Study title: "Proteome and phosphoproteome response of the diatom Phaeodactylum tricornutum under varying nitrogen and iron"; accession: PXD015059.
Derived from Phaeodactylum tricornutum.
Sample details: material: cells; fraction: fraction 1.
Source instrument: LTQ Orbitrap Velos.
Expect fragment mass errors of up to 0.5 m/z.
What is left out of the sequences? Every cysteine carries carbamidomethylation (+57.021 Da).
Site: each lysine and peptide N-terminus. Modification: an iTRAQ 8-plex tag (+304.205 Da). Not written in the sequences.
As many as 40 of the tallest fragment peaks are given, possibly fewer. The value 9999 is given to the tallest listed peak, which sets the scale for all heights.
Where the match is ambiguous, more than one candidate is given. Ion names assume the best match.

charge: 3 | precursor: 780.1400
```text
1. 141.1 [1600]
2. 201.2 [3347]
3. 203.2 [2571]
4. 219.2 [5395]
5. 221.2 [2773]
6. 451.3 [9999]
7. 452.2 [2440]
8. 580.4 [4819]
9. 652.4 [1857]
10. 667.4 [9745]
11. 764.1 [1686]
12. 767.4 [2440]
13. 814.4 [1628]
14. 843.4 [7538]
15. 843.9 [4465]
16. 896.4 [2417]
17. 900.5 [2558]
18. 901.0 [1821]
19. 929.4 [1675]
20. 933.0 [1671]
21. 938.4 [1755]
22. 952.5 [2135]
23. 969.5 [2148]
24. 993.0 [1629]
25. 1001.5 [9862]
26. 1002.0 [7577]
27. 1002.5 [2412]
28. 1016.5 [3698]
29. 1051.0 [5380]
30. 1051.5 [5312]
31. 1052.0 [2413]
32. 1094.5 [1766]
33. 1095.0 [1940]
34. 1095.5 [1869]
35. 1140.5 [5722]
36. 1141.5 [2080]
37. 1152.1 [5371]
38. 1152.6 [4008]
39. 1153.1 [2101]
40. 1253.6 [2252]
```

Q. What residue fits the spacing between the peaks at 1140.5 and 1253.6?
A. The spacing comes out at 113.1. That corresponds to leucine or isoleucine (L/I), residue mass 113.1.

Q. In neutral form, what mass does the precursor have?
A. 2337.398 Da, i.e. (m/z − 1.00728) × 3.

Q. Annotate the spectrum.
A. 451.3 = y1 | 580.4 = y2 | 1140.5 = y7 | 1253.6 = y8 | 843.4 = y9(2+) | 900.5 = y10(2+) | 814.4 = b9-H2O(2+) | 452.2 = y1 13C | 1141.5 = y7 13C

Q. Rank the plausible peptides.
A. AYNKLGYRALEK, secure

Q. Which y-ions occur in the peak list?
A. y1, y2, y7, y8, y9 and y10.

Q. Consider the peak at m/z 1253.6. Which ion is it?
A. The signal at m/z 1253.6 corresponds to y8, namely the last 8 residues (LGYRALEK), charge 1+.